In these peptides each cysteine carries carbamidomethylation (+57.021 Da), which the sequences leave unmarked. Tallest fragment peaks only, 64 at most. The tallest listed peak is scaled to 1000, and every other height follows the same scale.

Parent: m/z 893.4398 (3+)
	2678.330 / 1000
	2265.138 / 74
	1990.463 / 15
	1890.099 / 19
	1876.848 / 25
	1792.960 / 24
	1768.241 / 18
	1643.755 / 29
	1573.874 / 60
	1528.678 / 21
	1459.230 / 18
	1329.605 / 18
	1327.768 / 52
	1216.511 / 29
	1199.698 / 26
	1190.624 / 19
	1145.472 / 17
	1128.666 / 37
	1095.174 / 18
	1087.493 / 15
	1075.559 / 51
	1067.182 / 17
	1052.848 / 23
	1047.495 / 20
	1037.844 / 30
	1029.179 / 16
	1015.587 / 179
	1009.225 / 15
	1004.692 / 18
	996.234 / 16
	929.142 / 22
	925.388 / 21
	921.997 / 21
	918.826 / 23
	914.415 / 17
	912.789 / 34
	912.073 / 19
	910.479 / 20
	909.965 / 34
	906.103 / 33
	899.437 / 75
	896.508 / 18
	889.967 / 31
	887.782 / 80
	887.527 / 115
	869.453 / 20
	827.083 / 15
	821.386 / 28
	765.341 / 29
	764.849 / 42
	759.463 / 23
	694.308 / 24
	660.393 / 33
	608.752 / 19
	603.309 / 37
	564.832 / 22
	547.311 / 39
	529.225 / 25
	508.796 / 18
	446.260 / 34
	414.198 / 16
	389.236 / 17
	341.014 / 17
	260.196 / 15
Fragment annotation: no assignments
Interpretation: unknown

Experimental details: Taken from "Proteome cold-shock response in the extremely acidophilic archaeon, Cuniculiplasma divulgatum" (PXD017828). organism=Cuniculiplasma divulgatum. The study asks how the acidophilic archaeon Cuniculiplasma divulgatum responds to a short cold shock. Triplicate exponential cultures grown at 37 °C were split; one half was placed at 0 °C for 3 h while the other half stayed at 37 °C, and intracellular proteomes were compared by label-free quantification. Conditions of this sample: strain: S5 (JCM 30642T); material: cells; medium: modified DSMZ medium 88. Proteins were cut into peptides with trypsin.